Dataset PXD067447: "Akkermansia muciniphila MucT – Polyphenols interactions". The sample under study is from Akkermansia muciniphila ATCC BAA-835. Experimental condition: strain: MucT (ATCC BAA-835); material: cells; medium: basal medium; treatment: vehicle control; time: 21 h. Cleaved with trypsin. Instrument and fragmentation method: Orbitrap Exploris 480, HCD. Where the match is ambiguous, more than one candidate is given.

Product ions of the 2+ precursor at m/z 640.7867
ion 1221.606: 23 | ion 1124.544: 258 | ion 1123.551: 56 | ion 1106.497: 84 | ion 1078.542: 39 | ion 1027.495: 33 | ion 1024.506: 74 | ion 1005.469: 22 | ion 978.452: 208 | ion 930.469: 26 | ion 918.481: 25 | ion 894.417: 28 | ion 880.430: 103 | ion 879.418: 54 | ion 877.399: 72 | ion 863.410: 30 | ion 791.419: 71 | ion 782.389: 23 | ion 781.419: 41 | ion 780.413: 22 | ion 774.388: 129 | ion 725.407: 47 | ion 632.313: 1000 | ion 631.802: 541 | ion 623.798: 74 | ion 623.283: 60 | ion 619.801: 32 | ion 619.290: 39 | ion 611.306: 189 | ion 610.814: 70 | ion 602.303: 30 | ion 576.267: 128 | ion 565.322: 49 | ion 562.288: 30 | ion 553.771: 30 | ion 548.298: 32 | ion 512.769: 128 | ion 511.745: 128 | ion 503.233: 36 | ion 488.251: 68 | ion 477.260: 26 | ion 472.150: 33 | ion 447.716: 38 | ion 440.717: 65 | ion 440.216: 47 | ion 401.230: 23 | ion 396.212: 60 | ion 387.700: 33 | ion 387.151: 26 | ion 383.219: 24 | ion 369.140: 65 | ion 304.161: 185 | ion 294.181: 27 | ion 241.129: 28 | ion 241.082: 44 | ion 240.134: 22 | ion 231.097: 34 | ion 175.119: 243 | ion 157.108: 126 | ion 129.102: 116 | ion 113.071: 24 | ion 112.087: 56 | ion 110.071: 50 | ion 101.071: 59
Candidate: EEQCPEAYRR - firm, 99%
Formula: C52H81N17O19S | Share of listed intensity explained: 27% | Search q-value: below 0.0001 | Protein's organism: Akkermansia muciniphila | Order taken from the database: P5-E6, A7-R9
Assignments:
101.071 → Imm-Q
112.087 → Imm-R-NH3
157.108 → y1-H2O
175.119 → y1
231.097 → a2
241.082 → b2-H2O
369.140 → b3-H2O
387.151 → b3
387.700 → y6-NH3^2
396.212 → y6^2
447.716 → y7^2
472.150 → b4-H2O
477.260 → y3-NH3
503.233 → y8-NH3^2
511.745 → y8^2
548.298 → y4-NH3
565.322 → y4
576.267 → y9^2
774.388 → y6-NH3
791.419 → y6
877.399 → y7-NH3
894.417 → y7